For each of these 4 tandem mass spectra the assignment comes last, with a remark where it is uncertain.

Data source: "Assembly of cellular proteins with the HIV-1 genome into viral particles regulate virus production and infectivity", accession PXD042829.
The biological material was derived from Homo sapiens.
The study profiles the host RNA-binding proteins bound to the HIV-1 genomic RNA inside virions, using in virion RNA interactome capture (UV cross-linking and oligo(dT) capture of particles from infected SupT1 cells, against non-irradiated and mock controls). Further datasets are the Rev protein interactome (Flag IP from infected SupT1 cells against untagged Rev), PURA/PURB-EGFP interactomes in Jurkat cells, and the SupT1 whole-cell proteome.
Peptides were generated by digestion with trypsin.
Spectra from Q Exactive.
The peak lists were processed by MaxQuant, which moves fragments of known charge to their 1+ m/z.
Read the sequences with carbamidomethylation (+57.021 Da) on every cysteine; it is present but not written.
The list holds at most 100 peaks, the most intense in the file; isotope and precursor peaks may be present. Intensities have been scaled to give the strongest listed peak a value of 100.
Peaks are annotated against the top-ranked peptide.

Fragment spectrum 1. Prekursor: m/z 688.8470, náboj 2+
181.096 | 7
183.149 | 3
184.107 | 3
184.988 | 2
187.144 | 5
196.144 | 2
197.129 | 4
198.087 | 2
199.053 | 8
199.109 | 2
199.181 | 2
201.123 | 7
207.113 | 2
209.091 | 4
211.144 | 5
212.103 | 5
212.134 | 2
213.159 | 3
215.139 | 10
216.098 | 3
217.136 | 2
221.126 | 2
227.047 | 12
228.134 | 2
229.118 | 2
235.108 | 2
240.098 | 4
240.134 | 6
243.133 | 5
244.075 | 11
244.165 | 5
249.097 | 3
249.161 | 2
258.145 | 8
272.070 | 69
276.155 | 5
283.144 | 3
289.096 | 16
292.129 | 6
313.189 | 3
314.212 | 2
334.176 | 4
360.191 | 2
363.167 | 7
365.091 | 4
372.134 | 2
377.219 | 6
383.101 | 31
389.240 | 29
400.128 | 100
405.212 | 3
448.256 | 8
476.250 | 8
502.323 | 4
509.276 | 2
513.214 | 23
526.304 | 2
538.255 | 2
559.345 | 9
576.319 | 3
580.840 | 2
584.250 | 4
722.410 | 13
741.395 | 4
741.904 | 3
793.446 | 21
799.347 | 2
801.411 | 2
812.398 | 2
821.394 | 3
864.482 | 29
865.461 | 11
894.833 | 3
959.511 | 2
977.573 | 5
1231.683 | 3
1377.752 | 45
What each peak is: internal-AY-CO (207.113), internal-QQ[Ammonia-loss]-CO (212.103), internal-LE-CO (215.139), internal-AY (235.108), internal-QQ[Ammonia-loss] (240.098), internal-LE (243.133), y2-H2O (258.145), b2-NH3 (272.070), y2 (276.155), b2 (289.096), internal-AYG (292.129), internal-YGI (334.176), internal-AAYG (363.167), a3 (372.134), b3-NH3 (383.101), y3 (389.240), b3 (400.128), internal-AYGI (405.212), y4 (502.323), b4 (513.214), y5 (559.345), b5 (584.250), y6 (722.410), y7 (793.446), y8 (864.482), y9 (977.573)
Ranking:
#1 CQQ[Ammonia-loss]LAAYGILEK - 70%
Measured neutral mass: 1375.679 Da

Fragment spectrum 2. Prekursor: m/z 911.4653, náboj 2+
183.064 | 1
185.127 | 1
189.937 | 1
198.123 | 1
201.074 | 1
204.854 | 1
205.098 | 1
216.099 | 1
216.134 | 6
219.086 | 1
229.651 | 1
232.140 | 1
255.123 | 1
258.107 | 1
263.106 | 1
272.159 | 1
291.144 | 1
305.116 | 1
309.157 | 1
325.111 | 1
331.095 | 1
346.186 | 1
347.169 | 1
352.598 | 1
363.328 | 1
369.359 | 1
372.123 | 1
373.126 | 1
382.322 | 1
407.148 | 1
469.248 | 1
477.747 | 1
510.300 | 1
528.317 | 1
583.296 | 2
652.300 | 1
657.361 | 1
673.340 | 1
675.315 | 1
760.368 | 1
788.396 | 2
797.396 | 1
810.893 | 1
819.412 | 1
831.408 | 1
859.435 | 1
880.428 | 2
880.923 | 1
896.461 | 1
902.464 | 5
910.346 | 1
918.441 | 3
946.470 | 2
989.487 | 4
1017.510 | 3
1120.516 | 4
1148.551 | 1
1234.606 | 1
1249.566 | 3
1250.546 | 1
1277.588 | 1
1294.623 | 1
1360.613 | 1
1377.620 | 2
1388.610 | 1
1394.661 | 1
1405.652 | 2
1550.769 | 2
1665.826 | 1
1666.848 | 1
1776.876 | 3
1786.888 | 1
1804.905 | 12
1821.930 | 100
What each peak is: -
Ranking: no confident match
Measured neutral mass: 1820.916 Da

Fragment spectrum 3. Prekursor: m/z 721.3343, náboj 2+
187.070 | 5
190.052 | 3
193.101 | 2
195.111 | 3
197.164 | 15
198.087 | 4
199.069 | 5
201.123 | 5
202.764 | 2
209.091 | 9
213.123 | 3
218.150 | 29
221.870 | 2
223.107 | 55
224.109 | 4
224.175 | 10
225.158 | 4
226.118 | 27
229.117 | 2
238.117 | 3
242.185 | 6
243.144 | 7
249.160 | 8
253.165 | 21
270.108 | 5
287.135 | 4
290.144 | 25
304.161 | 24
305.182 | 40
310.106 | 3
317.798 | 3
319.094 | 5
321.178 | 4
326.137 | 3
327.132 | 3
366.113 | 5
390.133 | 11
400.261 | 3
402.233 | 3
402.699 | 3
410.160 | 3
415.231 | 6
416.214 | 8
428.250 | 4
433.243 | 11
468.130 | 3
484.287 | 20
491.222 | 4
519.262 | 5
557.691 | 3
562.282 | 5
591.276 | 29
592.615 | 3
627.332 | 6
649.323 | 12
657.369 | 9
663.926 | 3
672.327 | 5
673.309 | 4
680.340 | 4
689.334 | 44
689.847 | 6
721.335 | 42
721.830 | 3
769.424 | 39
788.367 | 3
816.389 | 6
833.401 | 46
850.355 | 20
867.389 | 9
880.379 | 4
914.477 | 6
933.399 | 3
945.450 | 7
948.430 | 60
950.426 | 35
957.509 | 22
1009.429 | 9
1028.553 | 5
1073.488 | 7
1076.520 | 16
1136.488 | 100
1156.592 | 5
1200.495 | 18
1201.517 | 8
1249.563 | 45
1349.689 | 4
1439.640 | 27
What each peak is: y2-NH3 (201.123), y2 (218.150), b2-H2O (224.175), b2-NH3 (225.158), b2 (242.185), y3 (305.182), y4-H2O (415.231), y4-NH3 (416.214), b4 (428.250), y4 (433.243), y5 (562.282), y6 (649.323), precursor-CH4SO++ (689.334), precursor++ (721.335), b7-CH4SO (816.389), y7-NH3 (850.355), y7 (867.389), b7 (880.379), y8-CH4SO (950.426), b8 (1009.429), b9-CH4SO (1073.488), y10-CH4SO (1136.488), y10 (1200.495), y11-CH4SO (1249.563)
Ranking:
#1 KLGEM[Oxidation]W[Dioxidation]SEQSAK - 90%
Bond coverage: 8 of 11; From protein: High mobility group protein B2 (HMGB2, P26583); Protein positions: 128-139; Measured neutral mass: 1440.654 Da; Order taken from the database: K1-L2, G3-E4, A11-K12

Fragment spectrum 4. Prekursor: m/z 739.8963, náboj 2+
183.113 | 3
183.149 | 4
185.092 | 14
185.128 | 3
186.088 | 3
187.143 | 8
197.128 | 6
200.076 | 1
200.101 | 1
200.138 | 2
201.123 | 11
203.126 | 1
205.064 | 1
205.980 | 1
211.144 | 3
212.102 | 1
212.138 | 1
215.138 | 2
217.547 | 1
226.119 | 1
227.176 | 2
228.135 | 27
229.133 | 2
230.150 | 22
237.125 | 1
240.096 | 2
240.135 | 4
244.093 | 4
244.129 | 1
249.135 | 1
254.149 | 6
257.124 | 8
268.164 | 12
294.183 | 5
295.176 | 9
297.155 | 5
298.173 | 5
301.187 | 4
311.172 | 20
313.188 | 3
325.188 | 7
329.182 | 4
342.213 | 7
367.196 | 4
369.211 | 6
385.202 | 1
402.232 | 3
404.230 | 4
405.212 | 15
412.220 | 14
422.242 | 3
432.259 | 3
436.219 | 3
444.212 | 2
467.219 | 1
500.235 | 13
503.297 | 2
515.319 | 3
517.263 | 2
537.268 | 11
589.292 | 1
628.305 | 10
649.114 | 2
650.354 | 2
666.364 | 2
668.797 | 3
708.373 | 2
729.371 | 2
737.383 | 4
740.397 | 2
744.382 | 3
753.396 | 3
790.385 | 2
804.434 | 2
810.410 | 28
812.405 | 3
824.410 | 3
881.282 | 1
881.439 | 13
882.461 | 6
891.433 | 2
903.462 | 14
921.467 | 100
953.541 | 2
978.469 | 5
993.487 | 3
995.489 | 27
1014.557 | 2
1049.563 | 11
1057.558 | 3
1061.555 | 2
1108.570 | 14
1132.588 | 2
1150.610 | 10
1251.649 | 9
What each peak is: internal-SL-H2O (183.113), internal-PS (185.092), internal-LT-CO (187.143), internal-LT-H2O (197.128), a2 (200.138), internal-SL (201.123), internal-TK-H2O (212.138), internal-LT (215.138), b2 (228.135), internal-TK (230.150), internal-DQ (244.093), y2 (294.183), internal-KPS-H2O (295.176), a3 (301.187), b3-H2O (311.172), internal-KPS (313.188), b3 (329.182), y3-H2O (404.230), y3-NH3 (405.212), b4-H2O (412.220), y3 (422.242), internal-SLDQ (444.212), internal-PSSLD (500.235), y4 (537.268), y5 (650.354), y6 (737.383), b8-NH3 (812.405), y7 (824.410), y8-H2O (903.462), y8 (921.467), y9 (1049.563), b10 (1057.558), y10-H2O (1132.588), y10 (1150.610), y11 (1251.649)
Ranking:
#1 [Carbamyl]-ALTTKPSSLDQFK - 85%
Bond coverage: 10 of 12; From protein: Engulfment and cell motility protein 1 (ELMO1, Q92556); Protein positions: 491-503; Measured neutral mass: 1477.778 Da; Order taken from the database: A1-L2, F12-K13